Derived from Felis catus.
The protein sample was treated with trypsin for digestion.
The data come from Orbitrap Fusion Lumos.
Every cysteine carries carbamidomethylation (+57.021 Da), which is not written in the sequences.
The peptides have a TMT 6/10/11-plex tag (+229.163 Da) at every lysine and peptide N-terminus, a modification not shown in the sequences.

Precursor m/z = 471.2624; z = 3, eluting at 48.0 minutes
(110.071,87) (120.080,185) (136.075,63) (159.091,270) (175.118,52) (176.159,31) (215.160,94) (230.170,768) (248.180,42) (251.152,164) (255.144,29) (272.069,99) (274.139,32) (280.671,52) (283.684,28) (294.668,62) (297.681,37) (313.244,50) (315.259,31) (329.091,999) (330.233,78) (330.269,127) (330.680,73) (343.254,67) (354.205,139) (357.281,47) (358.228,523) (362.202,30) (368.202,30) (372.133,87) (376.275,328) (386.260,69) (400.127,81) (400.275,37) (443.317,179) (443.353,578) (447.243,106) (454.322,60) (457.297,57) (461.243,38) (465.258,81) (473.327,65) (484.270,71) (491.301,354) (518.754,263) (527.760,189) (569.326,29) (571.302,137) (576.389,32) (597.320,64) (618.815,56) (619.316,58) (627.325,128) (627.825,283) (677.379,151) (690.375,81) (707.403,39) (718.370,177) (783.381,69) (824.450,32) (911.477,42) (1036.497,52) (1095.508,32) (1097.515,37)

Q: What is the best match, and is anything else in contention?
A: RDSFWDK
P(correct): 0.99

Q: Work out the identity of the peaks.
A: y1 (376.275); y2 (491.301); y3 (677.379); y4 (824.450); y5 (911.477); b2 2+ (251.152); b3 2+ (294.668); b4 2+ (368.202); b5 2+ (461.243); b6 (1036.497); b6 2+ (518.754); y3-NH3 2+ (330.680); b2-NH3 (484.270); b3-NH3 (571.302); b4-NH3 (718.370); precursor-H2O 3+ (465.258); immonium F (120.080); immonium W (159.091); intact tag (230.170)

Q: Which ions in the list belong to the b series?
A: b2, b3, b4, b5 and b6.